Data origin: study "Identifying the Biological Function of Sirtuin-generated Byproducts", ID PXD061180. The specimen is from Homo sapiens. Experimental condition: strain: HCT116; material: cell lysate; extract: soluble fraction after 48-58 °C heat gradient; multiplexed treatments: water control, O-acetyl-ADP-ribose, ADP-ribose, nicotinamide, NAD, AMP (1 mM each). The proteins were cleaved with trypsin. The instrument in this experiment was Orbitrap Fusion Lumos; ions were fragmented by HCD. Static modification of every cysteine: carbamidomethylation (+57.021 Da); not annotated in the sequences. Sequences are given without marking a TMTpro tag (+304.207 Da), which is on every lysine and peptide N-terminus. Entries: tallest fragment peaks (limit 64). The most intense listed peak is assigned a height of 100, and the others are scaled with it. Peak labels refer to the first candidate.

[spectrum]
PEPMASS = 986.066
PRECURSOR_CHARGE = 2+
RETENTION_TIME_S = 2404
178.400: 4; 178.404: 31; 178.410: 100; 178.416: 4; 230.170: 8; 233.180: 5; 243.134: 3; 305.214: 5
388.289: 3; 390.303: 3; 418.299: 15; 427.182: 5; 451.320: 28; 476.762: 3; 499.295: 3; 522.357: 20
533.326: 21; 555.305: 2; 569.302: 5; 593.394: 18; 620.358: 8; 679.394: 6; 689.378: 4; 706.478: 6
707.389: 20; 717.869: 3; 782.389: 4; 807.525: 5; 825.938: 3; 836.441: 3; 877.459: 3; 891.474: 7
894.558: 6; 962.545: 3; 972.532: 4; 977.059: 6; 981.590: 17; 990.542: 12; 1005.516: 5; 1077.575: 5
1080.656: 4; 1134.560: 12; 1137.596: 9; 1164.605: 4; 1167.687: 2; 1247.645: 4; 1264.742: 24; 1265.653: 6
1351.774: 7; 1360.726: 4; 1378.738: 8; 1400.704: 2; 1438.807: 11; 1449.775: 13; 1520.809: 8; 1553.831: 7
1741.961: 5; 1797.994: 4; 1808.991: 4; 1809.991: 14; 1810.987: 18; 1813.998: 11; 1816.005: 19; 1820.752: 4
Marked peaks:
451.32: y1 +K
522.36: y2 +A
593.39: y3 +A
706.48: y4 +L
807.53: y5 +T
894.56: y6 +S
981.59: y7 +S
1080.66: y8 +V
1167.69: y9 +S
1264.74: y10 +P
1351.77: y11 +S
1438.81: y12 +S
1553.83: y13 +D
418.30: b1 +L
533.33: b2 +D
620.36: b3 +S
707.39: b4 +S
891.47: b6 +PS
990.54: b7 +V
1077.58: b8 +S
1164.61: b9 +S
1265.65: b10 +T
1378.74: b11 +L
1449.78: b12 +A
1520.81: b13 +A
689.38: b4-H2O
972.53: b7-H2O
1247.65: b10-H2O
1360.73: b11-H2O
390.30: a1
679.39: a4
962.55: a7
977.06: prec-H2O++
305.21: whole tag
Match: LDSSPSVSSTLAAK
Confidence in the match: 99%
PTMs: only the fixed ones; Theoretical neutral mass: 1970.1181 Da; Explained intensity: 52%; Cleavages seen: 13 of 13; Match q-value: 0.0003; Protein: Treacle protein (TCOF1, Q13428); Species: Homo sapiens; Measured neutral mass: 1970.117 Da; Order not fixed by the main ion series: none